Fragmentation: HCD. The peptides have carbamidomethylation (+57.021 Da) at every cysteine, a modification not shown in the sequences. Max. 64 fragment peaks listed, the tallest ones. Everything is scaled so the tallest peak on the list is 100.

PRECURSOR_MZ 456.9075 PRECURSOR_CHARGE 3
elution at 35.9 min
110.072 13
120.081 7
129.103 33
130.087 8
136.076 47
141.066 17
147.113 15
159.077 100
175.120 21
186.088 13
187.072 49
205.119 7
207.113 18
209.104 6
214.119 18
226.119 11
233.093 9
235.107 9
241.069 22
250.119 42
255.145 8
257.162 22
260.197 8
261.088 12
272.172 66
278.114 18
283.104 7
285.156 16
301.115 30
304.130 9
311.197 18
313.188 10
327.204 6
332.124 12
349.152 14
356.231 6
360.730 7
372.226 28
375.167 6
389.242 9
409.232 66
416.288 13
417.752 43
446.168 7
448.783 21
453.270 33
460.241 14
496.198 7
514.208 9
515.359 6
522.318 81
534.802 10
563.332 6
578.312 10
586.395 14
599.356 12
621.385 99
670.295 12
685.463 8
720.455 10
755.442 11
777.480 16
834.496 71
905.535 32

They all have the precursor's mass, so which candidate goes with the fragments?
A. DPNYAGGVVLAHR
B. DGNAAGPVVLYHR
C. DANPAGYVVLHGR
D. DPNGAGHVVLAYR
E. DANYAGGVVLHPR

E fits best. Counting the matched b and y ions gives 1 for A, 1 for B, 4 for C, 3 for D and 18 for E.

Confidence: 0.99
Interpreted peaks: 110.072 [immonium H], 136.076 [immonium Y], 159.077 [a2], 175.120 [y1], 186.088 [internal AN], 187.072 [b2], 205.119 [y3++], 207.113 [internal YA-CO], 214.119 [internal GGV], 235.107 [internal YA], 250.119 [internal NY-CO], 255.145 [y2-NH3], 272.172 [y2], 278.114 [internal NY], 283.104 [b3-H2O], 285.156 [internal AGGV], 301.115 [b3], 311.197 [y5++], 313.188 [internal GGVV], 349.152 [internal ANY], 360.730 [y6++], 389.242 [y7++], 409.232 [y3], 417.752 [y8++], 446.168 [b4-H2O], 453.270 [y9++], 522.318 [y4], 534.802 [y10++], 621.385 [y5], 720.455 [y6], 777.480 [y7], 834.496 [y8], 905.535 [y9]